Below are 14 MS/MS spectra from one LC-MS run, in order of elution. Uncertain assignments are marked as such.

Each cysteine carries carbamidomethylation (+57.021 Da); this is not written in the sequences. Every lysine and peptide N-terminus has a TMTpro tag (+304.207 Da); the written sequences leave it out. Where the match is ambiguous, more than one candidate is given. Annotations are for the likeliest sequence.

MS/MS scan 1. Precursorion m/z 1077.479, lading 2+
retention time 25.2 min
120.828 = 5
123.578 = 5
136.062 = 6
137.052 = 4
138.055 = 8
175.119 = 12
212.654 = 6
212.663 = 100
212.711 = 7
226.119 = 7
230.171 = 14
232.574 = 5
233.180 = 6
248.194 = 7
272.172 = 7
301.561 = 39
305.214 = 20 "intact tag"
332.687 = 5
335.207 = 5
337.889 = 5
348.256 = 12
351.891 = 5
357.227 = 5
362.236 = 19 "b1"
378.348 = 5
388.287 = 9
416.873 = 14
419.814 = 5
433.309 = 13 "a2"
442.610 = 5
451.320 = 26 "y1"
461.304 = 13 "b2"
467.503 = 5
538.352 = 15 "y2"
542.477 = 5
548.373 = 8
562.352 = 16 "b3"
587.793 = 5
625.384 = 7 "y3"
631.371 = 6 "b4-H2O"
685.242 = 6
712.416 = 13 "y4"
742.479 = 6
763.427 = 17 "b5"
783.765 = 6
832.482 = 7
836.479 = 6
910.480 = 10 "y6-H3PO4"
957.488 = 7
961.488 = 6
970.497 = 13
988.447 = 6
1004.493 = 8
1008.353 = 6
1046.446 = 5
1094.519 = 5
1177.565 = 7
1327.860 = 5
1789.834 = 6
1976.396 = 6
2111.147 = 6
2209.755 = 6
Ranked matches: {"GVTSNTS[+79.9663]DS[+79.9663]ESSSK": "45%", "GVTSNT[+79.9663]SDS[+79.9663]ESSSK": "40%", "GVTSNT[+79.9663]S[+79.9663]DSESSSK": "5%"}
The peaks do not settle the modification site.
Species: Mus musculus

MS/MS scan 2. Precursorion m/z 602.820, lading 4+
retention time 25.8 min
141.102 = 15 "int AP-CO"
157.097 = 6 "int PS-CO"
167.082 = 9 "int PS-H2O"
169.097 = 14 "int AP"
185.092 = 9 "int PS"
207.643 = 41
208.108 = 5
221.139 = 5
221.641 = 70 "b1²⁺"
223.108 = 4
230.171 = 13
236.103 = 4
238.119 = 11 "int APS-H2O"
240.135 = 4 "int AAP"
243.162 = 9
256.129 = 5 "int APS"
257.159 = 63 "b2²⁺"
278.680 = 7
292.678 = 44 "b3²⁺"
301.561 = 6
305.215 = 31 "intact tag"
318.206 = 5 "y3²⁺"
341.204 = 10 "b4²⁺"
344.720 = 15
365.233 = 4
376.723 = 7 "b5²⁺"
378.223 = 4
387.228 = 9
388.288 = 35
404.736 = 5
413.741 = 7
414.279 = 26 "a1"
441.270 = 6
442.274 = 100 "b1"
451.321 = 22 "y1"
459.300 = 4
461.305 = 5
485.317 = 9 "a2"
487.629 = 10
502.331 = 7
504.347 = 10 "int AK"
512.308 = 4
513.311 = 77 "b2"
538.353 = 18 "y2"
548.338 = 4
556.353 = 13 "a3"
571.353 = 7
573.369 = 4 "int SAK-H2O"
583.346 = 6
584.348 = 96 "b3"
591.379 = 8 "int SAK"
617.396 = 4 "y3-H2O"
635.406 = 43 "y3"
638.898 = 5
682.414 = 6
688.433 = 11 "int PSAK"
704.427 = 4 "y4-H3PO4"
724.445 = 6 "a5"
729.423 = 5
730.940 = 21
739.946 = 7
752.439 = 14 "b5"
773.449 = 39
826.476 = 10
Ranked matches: {"HAAPAPSAKS[+79.9663]S[+79.9663]PSK": "60%", "HAAPAPS[+79.9663]AKSS[+79.9663]PSK": "35%"}
The peaks do not settle the modification site.
Species: Mus musculus

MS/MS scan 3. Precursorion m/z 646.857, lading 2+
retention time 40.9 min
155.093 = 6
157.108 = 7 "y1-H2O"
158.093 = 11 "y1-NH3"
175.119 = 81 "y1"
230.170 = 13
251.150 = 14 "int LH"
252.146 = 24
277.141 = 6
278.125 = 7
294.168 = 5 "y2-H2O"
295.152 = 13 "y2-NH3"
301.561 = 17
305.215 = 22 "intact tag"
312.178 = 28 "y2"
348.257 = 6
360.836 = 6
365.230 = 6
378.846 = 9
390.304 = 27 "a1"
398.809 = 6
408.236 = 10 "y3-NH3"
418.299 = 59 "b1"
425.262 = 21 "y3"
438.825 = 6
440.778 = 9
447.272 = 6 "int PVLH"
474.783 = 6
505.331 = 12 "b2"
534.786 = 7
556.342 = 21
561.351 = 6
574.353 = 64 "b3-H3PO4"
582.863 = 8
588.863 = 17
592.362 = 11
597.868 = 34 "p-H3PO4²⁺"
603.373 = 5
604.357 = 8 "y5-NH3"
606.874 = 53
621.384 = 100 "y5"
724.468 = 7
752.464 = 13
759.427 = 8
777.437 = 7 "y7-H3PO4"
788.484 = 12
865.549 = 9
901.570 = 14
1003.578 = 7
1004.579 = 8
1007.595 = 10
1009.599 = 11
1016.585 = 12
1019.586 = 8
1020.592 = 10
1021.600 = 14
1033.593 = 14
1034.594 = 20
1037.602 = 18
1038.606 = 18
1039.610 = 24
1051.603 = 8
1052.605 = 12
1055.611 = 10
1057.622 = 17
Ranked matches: {"LSS[+79.9663]PVLHR": "99%"}
Intensity explained: 49%
Species: Mus musculus
Order not shown by the fragments: P4-V5

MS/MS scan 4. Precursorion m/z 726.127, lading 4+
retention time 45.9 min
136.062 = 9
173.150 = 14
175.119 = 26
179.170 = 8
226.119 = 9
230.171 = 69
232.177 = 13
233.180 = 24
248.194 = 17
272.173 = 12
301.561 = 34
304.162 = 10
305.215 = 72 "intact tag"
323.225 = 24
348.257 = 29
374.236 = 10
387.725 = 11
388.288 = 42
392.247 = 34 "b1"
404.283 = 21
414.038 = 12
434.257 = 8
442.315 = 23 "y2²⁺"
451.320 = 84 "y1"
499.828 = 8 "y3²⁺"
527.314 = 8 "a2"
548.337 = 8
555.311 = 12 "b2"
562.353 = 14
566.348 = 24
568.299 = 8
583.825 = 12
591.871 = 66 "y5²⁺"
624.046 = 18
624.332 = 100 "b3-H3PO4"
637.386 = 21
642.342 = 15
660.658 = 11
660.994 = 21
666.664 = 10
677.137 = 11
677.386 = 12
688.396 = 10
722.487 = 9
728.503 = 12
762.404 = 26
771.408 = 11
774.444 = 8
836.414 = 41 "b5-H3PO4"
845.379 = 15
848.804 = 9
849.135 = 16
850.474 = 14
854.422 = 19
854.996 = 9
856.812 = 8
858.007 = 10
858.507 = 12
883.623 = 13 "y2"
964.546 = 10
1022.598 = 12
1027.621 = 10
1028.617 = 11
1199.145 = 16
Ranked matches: {"SYS[+79.9663]PDGKES[+79.9663]PSDKK": "60%", "SYSPDGKES[+79.9663]PS[+79.9663]DKK": "35%"}
The peaks do not settle the modification site.

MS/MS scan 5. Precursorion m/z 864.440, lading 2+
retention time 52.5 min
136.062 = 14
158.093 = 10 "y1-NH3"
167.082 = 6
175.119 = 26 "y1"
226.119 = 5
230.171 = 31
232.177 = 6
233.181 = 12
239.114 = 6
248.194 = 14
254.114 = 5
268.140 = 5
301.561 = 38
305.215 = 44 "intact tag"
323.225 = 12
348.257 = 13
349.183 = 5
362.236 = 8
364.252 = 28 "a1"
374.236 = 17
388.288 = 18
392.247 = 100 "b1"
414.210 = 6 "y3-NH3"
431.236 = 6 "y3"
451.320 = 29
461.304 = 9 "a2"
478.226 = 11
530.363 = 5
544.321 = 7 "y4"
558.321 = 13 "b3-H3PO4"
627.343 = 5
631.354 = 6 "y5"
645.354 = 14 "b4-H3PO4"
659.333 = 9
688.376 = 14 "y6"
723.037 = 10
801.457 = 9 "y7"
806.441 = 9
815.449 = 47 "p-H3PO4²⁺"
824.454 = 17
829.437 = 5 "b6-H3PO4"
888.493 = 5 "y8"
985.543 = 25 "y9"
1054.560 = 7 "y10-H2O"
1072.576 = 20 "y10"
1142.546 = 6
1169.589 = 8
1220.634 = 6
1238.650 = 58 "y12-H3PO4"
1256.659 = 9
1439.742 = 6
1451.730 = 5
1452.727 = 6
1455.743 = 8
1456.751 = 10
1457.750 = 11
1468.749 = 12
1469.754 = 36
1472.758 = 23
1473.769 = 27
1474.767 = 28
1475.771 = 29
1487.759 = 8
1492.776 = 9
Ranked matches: {"SPS[+79.9663]SPSLGSLQQR": "85%", "SPSS[+79.9663]PSLGSLQQR": "10%"}
The peaks do not settle the modification site.
Intensity explained: 45%
Species: Mus musculus
Order not shown by the fragments: P2-S3

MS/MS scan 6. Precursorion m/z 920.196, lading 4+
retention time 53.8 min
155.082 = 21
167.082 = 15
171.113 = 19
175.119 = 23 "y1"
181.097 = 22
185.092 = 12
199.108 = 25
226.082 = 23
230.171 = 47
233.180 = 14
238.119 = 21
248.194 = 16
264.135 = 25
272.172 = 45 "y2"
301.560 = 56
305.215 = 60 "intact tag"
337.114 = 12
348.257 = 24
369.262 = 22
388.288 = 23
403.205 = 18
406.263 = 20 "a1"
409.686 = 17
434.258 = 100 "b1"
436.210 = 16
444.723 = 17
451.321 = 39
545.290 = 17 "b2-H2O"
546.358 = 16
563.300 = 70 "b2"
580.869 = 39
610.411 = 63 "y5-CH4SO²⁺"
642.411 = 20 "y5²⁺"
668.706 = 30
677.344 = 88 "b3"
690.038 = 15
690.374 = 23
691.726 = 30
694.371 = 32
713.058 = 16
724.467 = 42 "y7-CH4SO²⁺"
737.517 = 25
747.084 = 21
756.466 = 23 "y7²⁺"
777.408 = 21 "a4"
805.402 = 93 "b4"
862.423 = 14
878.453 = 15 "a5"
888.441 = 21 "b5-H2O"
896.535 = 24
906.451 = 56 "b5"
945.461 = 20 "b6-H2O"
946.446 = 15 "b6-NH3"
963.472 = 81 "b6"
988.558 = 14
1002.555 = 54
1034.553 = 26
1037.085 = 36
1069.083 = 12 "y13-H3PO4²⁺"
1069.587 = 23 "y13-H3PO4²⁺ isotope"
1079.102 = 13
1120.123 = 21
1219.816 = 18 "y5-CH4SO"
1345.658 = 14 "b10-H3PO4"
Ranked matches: {"EENQTGPTTT[+79.9663]PS[+79.9663]DTQDLDM[+15.9949]KKPR": "40%", "EENQTGPTT[+79.9663]TPS[+79.9663]DTQDLDM[+15.9949]KKPR": "15%", "EENQTGPTTT[+79.9663]PSDT[+79.9663]QDLDM[+15.9949]KKPR": "15%", "EENQTGPT[+79.9663]TTPS[+79.9663]DTQDLDM[+15.9949]KKPR": "10%"}
The peaks do not settle the modification site.
Species: Mus musculus

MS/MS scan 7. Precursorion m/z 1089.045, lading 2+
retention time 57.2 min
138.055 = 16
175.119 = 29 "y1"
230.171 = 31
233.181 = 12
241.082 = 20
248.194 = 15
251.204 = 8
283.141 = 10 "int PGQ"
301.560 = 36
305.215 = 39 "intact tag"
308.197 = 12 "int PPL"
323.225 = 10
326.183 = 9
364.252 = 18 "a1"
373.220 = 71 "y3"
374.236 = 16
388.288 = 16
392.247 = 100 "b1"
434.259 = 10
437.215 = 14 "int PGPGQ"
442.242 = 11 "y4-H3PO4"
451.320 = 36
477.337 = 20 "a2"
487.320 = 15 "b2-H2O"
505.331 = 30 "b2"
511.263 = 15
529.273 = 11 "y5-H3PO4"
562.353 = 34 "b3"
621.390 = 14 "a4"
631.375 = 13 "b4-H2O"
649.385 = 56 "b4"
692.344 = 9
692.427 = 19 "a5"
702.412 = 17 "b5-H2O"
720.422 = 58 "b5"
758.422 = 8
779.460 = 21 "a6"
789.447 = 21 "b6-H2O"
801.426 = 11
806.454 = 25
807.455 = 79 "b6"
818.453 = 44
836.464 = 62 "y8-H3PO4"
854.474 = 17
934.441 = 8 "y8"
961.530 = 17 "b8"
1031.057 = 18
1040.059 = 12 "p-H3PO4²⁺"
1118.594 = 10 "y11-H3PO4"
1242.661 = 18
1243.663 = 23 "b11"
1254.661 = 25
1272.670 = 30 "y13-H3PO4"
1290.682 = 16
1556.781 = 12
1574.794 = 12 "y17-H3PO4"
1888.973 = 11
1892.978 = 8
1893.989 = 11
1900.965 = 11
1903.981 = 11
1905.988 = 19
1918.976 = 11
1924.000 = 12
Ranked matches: {"SIGSASPGPGQPPLSS[+79.9663]PTR": "85%"}
Intensity explained: 62%
Species: Mus musculus
Order not shown by the fragments: P7-G8, P9-Q11, P12-S16, P17-T18

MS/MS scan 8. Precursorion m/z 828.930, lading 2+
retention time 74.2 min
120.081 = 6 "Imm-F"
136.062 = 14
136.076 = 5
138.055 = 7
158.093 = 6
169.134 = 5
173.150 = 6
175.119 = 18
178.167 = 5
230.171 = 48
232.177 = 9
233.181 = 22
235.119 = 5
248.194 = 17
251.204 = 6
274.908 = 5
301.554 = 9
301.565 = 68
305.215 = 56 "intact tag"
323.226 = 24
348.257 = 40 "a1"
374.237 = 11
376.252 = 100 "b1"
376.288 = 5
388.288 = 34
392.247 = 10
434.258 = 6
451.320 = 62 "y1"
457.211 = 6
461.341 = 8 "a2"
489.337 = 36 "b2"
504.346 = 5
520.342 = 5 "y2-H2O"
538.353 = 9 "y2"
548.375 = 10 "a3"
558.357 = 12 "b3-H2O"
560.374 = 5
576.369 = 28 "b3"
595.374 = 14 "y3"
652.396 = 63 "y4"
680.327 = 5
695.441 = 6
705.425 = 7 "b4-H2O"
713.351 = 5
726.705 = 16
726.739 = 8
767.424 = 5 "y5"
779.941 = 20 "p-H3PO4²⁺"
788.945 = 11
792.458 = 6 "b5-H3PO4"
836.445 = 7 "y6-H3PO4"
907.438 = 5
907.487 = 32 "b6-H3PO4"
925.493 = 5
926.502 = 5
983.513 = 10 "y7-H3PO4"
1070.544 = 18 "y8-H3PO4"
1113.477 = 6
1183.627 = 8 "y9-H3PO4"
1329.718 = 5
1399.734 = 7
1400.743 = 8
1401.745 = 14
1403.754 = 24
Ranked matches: {"ALSFS[+79.9663]DGGSK": "99%"}
Intensity explained: 53%
Species: Mus musculus
Order not shown by the fragments: F4-S5

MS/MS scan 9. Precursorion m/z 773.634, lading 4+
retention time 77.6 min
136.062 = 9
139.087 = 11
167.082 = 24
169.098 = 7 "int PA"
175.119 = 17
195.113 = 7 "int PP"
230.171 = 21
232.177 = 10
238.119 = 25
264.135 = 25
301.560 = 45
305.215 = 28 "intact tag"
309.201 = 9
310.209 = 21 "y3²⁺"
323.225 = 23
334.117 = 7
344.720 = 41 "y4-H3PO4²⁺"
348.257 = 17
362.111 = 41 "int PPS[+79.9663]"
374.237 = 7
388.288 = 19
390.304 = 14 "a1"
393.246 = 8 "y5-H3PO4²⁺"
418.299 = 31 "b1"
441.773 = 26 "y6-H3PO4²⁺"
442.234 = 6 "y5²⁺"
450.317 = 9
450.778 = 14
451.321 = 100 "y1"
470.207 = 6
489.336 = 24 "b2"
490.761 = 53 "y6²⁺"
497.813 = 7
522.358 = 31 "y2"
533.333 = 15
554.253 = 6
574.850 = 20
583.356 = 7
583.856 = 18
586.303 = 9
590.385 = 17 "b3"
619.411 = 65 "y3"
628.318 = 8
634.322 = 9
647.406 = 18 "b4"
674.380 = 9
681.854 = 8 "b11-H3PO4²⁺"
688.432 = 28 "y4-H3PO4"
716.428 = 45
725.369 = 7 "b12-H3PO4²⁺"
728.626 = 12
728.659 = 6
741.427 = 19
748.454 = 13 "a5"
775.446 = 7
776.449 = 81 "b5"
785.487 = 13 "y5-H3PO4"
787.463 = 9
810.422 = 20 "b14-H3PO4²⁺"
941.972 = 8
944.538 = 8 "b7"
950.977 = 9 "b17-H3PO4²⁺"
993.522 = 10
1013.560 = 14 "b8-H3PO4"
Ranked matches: {"LATGEPAS[+79.9663]PHDSLGHSGLPPS[+79.9663]PAK": "98%"}
Intensity explained: 59%
Species: Mus musculus
Order not shown by the fragments: P6-A7, S8-L18, P20-S21

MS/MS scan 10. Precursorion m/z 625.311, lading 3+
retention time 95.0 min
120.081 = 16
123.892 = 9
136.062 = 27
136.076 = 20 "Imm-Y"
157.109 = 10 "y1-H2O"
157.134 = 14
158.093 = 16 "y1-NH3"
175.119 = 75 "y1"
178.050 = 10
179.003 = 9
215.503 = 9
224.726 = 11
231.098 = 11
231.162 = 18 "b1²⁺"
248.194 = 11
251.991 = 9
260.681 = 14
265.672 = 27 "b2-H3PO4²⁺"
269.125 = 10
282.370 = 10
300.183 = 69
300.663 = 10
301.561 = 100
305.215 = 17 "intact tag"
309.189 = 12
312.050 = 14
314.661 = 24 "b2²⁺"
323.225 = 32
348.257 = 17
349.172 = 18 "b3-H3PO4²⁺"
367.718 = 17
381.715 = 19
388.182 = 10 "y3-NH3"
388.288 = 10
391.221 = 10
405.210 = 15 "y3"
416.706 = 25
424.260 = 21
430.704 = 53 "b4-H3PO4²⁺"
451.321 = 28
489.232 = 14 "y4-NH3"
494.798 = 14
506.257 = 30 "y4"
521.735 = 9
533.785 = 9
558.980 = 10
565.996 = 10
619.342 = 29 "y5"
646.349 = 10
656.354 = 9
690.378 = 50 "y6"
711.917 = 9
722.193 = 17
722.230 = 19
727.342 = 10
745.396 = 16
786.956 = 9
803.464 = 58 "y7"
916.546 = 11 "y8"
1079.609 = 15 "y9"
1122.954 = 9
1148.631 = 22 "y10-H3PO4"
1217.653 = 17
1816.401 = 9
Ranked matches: {"RS[+79.9663]S[+79.9663]YLLAITTER": "95%"}
Intensity explained: 42%
Species: Mus musculus
Order not shown by the fragments: T10-E11

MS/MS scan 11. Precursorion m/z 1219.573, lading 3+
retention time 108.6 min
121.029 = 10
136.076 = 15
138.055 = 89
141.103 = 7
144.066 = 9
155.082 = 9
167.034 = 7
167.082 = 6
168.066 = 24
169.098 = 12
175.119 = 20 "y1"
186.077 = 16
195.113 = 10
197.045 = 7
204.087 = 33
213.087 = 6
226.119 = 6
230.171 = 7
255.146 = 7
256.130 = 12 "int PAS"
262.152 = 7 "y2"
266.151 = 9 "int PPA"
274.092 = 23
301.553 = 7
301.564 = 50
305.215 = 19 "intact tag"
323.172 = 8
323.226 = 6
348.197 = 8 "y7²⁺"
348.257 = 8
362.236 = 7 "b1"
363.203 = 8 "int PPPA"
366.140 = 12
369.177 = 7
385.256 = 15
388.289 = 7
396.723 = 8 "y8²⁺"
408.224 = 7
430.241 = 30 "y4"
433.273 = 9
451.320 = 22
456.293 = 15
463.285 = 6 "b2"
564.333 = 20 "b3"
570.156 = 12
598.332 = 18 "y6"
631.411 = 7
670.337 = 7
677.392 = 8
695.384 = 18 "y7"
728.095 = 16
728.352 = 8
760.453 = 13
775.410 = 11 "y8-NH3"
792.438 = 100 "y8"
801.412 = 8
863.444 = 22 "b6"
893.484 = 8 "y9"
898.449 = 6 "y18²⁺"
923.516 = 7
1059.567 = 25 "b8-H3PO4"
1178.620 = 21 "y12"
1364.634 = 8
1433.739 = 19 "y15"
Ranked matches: {"GTTPSDLT[+79.9663]PDDS[+79.9663]PLQSFPASPTSTPPPAPASR": "70%", "GTTPSDLT[+79.9663]PDDSPLQS[+79.9663]FPASPTSTPPPAPASR": "15%"}
The peaks do not settle the modification site.
Species: Mus musculus

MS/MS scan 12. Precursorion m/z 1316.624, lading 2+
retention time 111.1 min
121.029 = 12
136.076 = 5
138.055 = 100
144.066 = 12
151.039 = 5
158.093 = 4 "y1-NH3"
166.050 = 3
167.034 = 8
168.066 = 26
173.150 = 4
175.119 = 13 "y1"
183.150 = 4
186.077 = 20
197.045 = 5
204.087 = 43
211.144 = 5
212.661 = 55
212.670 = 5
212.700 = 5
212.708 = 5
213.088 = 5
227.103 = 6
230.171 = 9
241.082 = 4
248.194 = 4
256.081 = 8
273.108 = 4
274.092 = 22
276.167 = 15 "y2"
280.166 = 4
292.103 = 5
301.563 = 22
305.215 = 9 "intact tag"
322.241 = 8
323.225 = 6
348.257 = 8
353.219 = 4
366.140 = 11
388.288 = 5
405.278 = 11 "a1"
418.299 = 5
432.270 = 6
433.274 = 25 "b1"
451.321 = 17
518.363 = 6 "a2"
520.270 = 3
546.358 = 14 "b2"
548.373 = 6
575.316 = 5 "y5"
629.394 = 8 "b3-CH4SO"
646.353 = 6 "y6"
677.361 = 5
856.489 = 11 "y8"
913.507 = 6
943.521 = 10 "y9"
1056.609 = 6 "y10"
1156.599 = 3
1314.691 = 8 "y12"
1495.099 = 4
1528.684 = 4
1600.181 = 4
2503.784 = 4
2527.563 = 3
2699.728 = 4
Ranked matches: {"QLM[+15.9949]S[+79.9663]QSQDEELSPLAAVETR": "45%", "QLM[+15.9949]SQS[+79.9663]QDEELSPLAAVETR": "45%"}
The peaks do not settle the modification site.

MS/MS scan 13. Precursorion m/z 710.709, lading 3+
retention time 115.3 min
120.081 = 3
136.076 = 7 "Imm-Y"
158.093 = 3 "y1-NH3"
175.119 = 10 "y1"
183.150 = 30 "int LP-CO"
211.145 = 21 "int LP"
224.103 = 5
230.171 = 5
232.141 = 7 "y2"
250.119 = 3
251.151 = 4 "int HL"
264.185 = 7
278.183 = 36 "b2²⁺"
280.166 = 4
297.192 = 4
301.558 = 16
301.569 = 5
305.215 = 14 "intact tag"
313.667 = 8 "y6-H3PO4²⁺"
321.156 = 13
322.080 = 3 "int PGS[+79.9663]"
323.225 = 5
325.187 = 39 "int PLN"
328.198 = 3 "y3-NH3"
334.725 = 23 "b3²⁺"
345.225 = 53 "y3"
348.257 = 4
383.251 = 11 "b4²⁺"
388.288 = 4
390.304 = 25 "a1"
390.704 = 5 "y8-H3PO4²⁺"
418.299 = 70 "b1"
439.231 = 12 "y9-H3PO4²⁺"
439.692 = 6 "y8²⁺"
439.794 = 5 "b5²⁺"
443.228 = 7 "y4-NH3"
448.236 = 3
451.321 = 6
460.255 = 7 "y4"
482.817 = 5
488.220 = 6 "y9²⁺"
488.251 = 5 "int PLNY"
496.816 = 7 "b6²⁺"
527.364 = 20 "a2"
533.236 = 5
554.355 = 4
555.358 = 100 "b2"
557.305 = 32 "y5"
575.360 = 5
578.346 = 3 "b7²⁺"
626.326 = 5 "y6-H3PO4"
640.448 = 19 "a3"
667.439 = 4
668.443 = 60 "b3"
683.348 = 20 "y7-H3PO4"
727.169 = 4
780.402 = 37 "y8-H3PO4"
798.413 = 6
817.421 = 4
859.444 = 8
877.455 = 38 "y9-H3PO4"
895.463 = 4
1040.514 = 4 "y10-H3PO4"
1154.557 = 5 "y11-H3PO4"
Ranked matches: {"IHLPLNYPPGS[+79.9663]PDLGR": "99%"}
Intensity explained: 85%
Species: Mus musculus
Order not shown by the fragments: P9-S11

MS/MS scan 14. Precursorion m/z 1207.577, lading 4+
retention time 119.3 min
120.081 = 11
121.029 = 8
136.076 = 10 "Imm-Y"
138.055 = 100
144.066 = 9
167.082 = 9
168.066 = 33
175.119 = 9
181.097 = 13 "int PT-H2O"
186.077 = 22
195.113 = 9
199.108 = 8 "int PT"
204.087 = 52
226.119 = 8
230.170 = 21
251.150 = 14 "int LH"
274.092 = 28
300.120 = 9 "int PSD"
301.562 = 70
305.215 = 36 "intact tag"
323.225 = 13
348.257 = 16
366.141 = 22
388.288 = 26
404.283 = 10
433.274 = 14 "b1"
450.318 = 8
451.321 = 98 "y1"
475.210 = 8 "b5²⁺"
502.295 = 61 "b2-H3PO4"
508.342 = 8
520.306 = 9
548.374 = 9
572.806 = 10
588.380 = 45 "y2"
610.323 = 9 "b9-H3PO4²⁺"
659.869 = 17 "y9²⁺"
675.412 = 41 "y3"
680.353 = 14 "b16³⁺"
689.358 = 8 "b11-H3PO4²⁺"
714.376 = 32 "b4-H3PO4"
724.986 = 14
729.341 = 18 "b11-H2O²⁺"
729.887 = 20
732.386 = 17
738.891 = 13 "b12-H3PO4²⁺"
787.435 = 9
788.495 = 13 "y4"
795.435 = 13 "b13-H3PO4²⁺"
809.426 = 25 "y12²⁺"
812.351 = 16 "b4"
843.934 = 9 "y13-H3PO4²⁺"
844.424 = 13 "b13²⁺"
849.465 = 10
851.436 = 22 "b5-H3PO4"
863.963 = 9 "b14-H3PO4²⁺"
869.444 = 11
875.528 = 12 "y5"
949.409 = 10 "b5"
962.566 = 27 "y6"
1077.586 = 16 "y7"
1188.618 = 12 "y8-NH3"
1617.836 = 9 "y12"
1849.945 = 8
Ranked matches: {"QS[+79.9663]PDHPTLGASVLHITENGPTEVDYS[+79.9663]PSDIQDSSLSHK": "95%"}
Intensity explained: 52%
Species: Mus musculus
Order not shown by the fragments: S2-D4, P6-L13, H14-T16, E17-S26, P27-D29, I30-Q31

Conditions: The sample was obtained from Mus musculus. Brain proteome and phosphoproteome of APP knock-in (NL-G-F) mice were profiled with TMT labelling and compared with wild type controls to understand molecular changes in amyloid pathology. The digestion used trypsin. For these measurements the instrument was Q Exactive HF and fragmentation was done by HCD.